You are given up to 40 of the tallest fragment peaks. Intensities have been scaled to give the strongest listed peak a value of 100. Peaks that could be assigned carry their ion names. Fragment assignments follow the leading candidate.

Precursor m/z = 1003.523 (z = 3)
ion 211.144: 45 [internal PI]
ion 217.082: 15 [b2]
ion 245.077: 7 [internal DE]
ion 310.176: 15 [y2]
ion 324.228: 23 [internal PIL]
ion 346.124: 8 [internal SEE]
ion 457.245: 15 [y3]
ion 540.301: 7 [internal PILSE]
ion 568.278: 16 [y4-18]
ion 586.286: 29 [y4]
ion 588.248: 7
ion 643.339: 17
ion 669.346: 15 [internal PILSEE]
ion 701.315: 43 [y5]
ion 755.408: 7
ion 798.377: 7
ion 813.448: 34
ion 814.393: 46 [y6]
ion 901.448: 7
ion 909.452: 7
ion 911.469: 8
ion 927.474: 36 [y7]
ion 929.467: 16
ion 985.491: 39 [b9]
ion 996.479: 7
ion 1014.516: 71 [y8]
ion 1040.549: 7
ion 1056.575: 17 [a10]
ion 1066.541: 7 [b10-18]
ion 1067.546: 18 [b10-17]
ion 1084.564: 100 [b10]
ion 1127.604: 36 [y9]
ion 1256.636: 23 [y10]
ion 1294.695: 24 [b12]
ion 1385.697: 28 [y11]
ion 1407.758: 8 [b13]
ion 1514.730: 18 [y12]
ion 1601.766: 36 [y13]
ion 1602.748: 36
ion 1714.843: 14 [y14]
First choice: TDLK(cm)QGLNGVPILSEEELSLLDEFYK
Conf.: 0.40

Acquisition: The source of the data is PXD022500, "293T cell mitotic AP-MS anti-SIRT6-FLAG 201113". The sample derives from Homo sapiens. For digestion, trypsin was used. Instrument: Q Exactive HF, HCD.